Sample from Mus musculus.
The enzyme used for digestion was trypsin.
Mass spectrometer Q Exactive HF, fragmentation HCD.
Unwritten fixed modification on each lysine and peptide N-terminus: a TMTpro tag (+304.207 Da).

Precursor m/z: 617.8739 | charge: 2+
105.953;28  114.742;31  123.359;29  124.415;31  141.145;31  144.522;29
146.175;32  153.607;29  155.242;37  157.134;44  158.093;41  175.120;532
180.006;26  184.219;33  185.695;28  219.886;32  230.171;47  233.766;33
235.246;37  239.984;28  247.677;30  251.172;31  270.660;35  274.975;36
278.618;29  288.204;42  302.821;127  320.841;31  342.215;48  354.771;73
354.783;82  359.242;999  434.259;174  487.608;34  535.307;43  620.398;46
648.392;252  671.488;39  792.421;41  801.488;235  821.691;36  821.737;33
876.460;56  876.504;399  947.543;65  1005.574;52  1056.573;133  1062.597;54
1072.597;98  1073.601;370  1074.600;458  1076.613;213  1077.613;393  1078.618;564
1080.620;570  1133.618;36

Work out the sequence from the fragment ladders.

From precursor m/z 617.8739 and charge 2+, the neutral mass comes to 1233.733 Da.

y series (read from the C-terminus; start 19.018, water plus a proton):
y1 175.120: +156.102 = R
y2 288.204: +113.084 = L/I
y3 359.242: +71.038 = A
y? 801.488: +442.246 = residues not identified by this step
From the last y ion to the whole peptide (MH+): 433.25 = E with the terminal +304.21

With a proton (1.007) as the starting point, the b ladder from the N-terminus reads:
b1 434.259: +433.252 = E with the terminal +304.21
b2 535.307: +101.048 = T
b3 648.392: +113.085 = L/I
b5 876.504: +228.112 = a gap consistent with D + L/I, or E + V, or M + P
b6 947.543: +71.039 = A
Taking water and the last b ion from MH+ leaves 269.19 = a gap consistent with L/I + R

What the steps support is ETL{228.112}ALR; they leave the rest open. Each L may be isoleucine.

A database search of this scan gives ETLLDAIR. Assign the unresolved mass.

The gap of 228.112 is LD, calculated 228.111.
The whole peptide comes to 1233.725 Da, against 1233.733 measured.

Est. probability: 98%
Assignments: 175.120 [y1 +R], 288.204 [y2 +I], 359.242 [y3 +A], 801.488 [y7], 434.259 [b1 +E], 535.307 [b2 +T], 648.392 [b3 +L], 876.504 [b5 +LD], 947.543 [b6 +A], 158.093 [y1-NH3], 342.215 [y3-NH3], 620.398 [a3]